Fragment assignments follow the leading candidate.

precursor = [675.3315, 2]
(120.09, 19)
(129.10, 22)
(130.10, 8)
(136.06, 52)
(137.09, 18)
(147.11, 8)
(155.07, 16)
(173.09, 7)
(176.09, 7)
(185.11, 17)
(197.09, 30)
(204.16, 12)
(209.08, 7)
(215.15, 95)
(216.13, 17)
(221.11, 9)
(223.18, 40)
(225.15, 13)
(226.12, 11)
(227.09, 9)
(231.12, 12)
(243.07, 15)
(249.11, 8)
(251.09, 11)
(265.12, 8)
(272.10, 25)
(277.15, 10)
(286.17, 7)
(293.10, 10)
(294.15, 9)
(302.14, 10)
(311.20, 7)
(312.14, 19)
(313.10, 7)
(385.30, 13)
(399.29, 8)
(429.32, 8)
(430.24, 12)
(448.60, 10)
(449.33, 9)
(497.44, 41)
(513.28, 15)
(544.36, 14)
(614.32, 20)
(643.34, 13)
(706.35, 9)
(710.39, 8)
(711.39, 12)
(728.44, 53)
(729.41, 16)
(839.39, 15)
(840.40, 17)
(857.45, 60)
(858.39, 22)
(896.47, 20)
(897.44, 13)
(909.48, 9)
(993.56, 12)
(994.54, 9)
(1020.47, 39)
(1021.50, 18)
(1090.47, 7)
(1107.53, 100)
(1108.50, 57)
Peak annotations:
| m/z | ion |
|---|---|
| 185.11 | y1 +R[Label:13C(6)15N(4)] |
| 272.10 | y2 +S |
| 385.30 | y3 +I |
| 513.28 | y4 +Q |
| 614.32 | y5 +T |
| 728.44 | y6 +N |
| 857.45 | y7 +E |
| 429.32 | y7^2 |
| 1020.47 | y8 +Y |
| 1107.53 | y9 +S |
| 243.07 | b2 +EI |
| 710.39 | y6-H2O |
| 711.39 | y6-NH3 |
| 839.39 | y7-H2O |
| 840.40 | y7-NH3 |
| 1090.47 | y9-NH3 |
| 225.15 | b2-H2O |
| 312.14 | b3-H2O |
| 215.15 | a2 |
| 302.14 | a3 |
| 136.06 | imm(Y) |
| 729.41 | y6 iso1 |
| 858.39 | y7 iso1 |
| 1021.50 | y8 iso1 |
| 1108.50 | y9 iso1 |
Suggested sequence: EISYENTQISR[Label:13C(6)15N(4)] (secure)
Mods: a heavy SILAC label on R11; Precursor mass error: -1.0 ppm; Cleavages seen: 9 of 10; Protein match: UDP-glucose:glycoprotein glucosyltransferase 1 (UGGT1, Q9NYU2); Location: 802-812; Organism: Homo sapiens; Measured neutral mass: 1348.648 Da; Order not shown by the fragments: E1-I2

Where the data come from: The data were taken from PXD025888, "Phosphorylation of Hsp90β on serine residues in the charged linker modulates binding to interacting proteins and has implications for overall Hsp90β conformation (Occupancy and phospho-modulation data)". Source organism: Homo sapiens. Instrument for these spectra: Orbitrap Fusion. Fragment m/z values are accurate only to about 0.5.